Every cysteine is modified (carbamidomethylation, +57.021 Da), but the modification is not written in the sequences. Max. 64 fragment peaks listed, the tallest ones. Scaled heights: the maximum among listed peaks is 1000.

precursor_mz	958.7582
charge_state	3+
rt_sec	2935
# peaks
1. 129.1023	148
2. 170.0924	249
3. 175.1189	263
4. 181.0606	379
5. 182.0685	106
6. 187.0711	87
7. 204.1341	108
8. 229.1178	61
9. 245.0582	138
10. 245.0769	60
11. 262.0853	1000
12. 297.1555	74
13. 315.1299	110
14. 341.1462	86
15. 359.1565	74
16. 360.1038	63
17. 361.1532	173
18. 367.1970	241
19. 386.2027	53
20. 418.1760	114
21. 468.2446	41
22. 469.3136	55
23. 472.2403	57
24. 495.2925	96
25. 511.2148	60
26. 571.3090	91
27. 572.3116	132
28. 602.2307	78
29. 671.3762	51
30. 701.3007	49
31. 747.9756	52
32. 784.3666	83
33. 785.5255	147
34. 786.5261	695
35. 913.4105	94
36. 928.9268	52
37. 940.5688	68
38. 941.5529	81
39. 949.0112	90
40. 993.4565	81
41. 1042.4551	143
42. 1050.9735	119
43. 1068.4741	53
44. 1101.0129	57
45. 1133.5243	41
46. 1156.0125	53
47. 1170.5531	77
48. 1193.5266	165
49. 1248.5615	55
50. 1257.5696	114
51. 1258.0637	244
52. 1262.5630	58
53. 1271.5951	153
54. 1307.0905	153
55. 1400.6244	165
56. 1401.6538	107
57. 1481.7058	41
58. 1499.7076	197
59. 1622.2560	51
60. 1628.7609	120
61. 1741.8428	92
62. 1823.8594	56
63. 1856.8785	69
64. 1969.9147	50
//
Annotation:
204.1341 y2 +GK
367.1970 y3 +Y
495.2925 y4 +K
784.3666 y6 +CE
913.4105 y7 +E
1042.4551 y8 +E
1170.5531 y9 +K
1271.5951 y10 +T
1400.6244 y11 +E
1499.7076 y12 +V
1628.7609 y13 +E
1741.8428 y14 +L
1856.8785 y15 +D
928.9268 y15++
993.4565 y16++ +E
1050.9735 y17++ +D
1193.5266 y20++ +GEV
1257.5696 y22++ +GA
1307.0905 y23++ +V
262.0853 b2 +NM(+15.99)
361.1532 b3 +V
418.1760 b4 +G
129.1023 y1-H2O
1481.7058 y12-H2O
1156.0125 y19-H2O++
1248.5615 y22-H2O++
245.0582 b2-NH3
297.1555 b3-CH4SO
187.0711 internal-GE
229.1178 internal-EV
245.0769 internal-DE
315.1299 internal-GAGE
360.1038 internal-DED
1258.0637 y22++ M+1
First choice: NM(+15.99)VGAGEVDEDLEVETKEECEKYGK 0.99
Modifications: oxidation on M2
Chemical formula: C118H188N30O49S2
Precursor mass error: -1.9 ppm
Intensity explained: 58%
Bonds covered: 19 of 24

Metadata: Species: Homo sapiens. Recorded for this sample: clinical group: histologically normal; time: fetal; material: ovary; extract: basic reversed-phase peptide fractionation; method: basic reversed-phase fractionation, LTQ Orbitrap Elite; fraction: 09. Enzyme used for proteolysis: trypsin. Fragmentation method: HCD.